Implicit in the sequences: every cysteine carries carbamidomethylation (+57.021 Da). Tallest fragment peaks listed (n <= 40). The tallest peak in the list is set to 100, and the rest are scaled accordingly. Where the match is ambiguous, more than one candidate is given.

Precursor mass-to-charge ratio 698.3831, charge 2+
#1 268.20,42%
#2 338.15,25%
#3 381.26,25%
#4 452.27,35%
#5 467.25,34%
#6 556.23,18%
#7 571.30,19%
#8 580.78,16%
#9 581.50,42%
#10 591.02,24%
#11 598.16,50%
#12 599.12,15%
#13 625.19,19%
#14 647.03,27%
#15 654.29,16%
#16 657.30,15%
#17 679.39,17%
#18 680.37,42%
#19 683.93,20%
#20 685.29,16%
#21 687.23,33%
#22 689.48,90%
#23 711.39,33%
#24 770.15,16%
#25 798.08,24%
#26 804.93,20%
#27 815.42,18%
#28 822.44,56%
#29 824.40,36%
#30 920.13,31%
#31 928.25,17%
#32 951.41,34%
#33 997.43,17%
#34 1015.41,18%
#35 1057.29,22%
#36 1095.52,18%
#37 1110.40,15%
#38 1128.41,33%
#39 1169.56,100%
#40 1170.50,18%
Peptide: LLSMELQEALSR[Label:13C(6)]
Estimated probability: 99%
Formula: C53[13C]6H104N16O20S
Monoisotopic mass: 1394.7535 Da
Precursor mass error: -1.3 ppm
Matched intensity: 50%
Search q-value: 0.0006
Source protein: Protein canopy homolog 4 (Cnpy4, Q8BQ47)
Protein positions: 49-60
Protein's organism: Mus musculus
Observed mass: 1394.752 Da
Order taken from the database: S3-M4, S11-R12
Peak identities: 268.20 = y2, 381.26 = y3, 452.27 = y4, 581.50 = y5, 822.44 = y7, 951.41 = y8, 1169.56 = y10, 687.23 = b6, 815.42 = b7, 1015.41 = b9, 1128.41 = b10, 556.23 = b5-H2O, 997.43 = b9-H2O, 689.48 = p-H2O 2+, 1170.50 = y10 iso1

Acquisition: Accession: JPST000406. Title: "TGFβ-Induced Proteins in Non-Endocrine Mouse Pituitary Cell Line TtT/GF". Sample source (organism): Mus musculus. The sample: strain: TtT/GF; material: cultured cells; silac mix: vehicle (light) and TGFβ (heavy); fraction: fraction 4. Protein digestion was performed with trypsin. Spectra were acquired on LTQ Orbitrap. MS2 resolution: low (0.5 m/z tolerance).